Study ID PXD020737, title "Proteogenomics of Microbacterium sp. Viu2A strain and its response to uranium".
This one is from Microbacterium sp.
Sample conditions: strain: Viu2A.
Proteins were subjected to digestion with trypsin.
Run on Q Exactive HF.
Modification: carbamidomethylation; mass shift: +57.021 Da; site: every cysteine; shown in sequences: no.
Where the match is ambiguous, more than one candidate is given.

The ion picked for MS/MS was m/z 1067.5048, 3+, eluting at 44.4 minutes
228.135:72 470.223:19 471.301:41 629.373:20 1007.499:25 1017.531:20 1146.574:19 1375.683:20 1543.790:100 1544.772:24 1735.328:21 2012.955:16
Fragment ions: 471.301 is y4 | 629.373 is y6 | 1017.531 is y10 | 1146.574 is y11 | 1375.683 is y14 | 228.135 is b2 | 470.223 is internal PTAEA
Suggested sequence: NLSETQNDQSAPTAEAPAASAESATESAPARK (90%)
Modified residues: none
Molecular formula: C129H210N40O55
Monoisotopic mass: 3199.4865 Da
Explained intensity: 53%
Bond coverage: 6 of 31
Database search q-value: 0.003
Protein match: Transcription termination factor Rho (rho, A0A4Y4B8I8)
Measured neutral mass: 3199.493 Da
Residues the ladder does not order: N1-L2, S3-A18, A19-A21, S23-E26, S27-A28, P29-K32